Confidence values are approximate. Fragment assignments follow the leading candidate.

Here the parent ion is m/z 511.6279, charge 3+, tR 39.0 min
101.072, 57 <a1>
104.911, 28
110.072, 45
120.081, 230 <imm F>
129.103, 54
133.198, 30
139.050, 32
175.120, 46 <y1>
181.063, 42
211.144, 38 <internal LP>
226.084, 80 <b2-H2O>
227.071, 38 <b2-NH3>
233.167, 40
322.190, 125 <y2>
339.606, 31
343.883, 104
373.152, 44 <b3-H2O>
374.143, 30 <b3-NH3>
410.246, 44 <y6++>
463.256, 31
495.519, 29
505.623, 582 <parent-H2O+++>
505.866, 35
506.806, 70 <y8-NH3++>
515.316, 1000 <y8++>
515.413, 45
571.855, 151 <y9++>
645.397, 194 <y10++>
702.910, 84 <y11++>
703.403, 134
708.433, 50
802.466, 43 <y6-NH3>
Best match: QDFLPLIVREFR (confidence 99%)
Modified residues: none; Formula: C72H113N19O18; Calculated monoisotopic mass: 1531.8511 Da; Precursor mass error: +7.0 ppm; Precursor neutral mass: 1531.862 Da

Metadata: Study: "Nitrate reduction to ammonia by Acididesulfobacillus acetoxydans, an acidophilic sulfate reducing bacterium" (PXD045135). Sample from Acididesulfobacillus acetoxydans. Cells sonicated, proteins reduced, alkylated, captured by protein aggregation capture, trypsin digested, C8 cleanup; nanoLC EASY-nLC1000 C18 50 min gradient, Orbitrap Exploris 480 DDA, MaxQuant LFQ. The sample: strain: DSM 29876; material: cells; medium: anoxic basal medium with glycerol and yeast extract; time: mid-exponential phase; treatment: sulfate as electron acceptor (20 mM sulfate). The digesting enzyme was trypsin. MS2 spectra: HCD, acquired on Orbitrap Exploris 480.